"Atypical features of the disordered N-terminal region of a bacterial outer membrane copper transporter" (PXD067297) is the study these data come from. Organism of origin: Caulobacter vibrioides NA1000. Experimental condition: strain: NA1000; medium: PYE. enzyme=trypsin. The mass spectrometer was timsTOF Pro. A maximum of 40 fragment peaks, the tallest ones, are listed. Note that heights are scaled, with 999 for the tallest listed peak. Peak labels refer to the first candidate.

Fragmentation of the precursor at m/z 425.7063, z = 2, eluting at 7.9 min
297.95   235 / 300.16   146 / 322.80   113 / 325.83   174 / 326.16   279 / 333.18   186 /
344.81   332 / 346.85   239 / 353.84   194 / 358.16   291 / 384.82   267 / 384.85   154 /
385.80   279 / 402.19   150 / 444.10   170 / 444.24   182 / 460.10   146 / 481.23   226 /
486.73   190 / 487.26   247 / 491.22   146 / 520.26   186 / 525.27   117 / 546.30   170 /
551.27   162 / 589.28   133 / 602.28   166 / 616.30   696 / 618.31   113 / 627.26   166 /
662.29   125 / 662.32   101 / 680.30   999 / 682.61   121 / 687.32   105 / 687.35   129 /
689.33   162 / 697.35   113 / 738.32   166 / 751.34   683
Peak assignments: 551.27 (y(5)) | 680.30 (y(6) +E) | 751.34 (y(7) +A) | 300.16 (b(3) +VAE) | 487.26 (y(5)-CH4SO) | 616.30 (y(6)-CH4SO) | 662.29 (y(6)-H2O)
Sequences that fit:
* VAEAM[+15.9949]GTR	good, 90%
Molecular formula: C33H59N11O13S
Error: -4.0 ppm
Bonds covered: 3 of 7
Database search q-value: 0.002
Order taken from the database: A4-R8